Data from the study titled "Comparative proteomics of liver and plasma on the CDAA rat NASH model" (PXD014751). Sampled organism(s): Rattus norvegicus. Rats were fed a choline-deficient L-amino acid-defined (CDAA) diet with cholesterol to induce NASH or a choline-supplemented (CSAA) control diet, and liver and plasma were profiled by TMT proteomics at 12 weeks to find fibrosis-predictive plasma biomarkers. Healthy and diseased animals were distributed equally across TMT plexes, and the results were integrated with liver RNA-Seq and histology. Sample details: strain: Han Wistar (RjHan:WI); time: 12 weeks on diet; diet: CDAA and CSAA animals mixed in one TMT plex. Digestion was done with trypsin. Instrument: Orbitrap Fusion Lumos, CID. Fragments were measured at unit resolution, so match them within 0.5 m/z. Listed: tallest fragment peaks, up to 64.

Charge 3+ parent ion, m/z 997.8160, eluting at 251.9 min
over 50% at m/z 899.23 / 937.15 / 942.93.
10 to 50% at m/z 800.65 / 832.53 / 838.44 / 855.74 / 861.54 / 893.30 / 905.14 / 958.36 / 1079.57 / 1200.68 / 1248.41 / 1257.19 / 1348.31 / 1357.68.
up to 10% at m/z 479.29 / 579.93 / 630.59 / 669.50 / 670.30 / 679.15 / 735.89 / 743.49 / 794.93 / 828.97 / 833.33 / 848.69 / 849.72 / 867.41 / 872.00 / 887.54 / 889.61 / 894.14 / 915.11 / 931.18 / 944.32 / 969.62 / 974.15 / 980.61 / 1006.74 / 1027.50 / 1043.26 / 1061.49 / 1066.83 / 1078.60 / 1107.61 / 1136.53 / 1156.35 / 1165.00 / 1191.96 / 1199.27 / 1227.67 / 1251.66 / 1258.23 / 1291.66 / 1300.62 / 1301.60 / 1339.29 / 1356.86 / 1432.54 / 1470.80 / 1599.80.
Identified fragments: 479.29 is y(4), 735.89 is b(11)^2, 800.65 is b(12)^2, 915.11 is b(14)^2, 958.36 is b(15)^2, 1006.74 is b(7) or b(16)-H2O^2, 1079.57 is b(17)^2 or a(8), 1107.61 is b(8), 1136.53 is b(18)^2, 1200.68 is b(20)^2, 1248.41 is b(21)-H2O^2, 1257.19 is b(21)^2, 1291.66 is b(22)-H2O^2, 1300.62 is b(22)^2, 1348.31 is b(23)-H2O^2, 1357.68 is b(10), 1470.80 is b(11), 1599.80 is b(12)
Putative peptide: (tmt)-LSDFGQETSYIEDNSNQNGAISLIF
Match confidence: 90%
Molecular formula: C128[13C]4H200N31[15N]O47
Calculated monoisotopic mass: 2990.4348 Da
Mass error: -2.9 ppm
Source protein: Phenylalanine-4-hydroxylase (Pah, P04176)
Residues: 15-39
Order taken from the database: L1-T8, S9-Y10, D13-N14, N16-N18, G19-A20, L23-F25